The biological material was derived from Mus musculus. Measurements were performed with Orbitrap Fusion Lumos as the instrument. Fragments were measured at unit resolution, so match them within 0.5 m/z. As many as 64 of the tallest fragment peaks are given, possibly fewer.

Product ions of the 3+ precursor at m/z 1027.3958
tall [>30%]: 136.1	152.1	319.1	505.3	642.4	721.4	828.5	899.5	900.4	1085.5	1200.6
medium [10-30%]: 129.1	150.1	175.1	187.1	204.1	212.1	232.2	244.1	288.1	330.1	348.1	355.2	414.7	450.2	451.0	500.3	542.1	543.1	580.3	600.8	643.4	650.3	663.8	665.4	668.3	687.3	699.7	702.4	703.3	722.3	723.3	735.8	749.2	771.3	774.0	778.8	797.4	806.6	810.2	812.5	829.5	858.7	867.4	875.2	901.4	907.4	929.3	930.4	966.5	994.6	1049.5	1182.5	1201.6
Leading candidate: T[Phospho]S[Phospho]PADHGGS[Phospho]VGSESGGSAVDSVAGEHSVSGR
Match confidence: 25%
Lower-ranked matches: TS[Phospho]PADHGGS[Phospho]VGSESGGS[Phospho]AVDSVAGEHSVSGR (10%); TS[Phospho]PADHGGS[Phospho]VGS[Phospho]ESGGSAVDSVAGEHSVSGR (10%); TS[Phospho]PADHGGSVGS[Phospho]ESGGS[Phospho]AVDSVAGEHSVSGR (5%); something else (50%)
Matched peaks under the best match: 175.1 is y1 | 232.2 is y2 | 319.1 is y3 | 348.1 is b3-98 | 414.7 is y8^2+ | 450.2 is y9^2+ | 505.3 is y5 | 600.8 is y12^2+ | 642.4 is y6 | 643.4 is y6 iso1 | 650.3 is y13^2+ | 771.3 is y7 | 812.5 is b16^2+ | 828.5 is y8 | 829.5 is y8 iso1 | 899.5 is y9 | 900.4 is y9 iso1 | 966.5 is y21^2+ | 1085.5 is y11 | 1182.5 is y12-18 | 1200.6 is y12 | 1201.6 is y12 iso1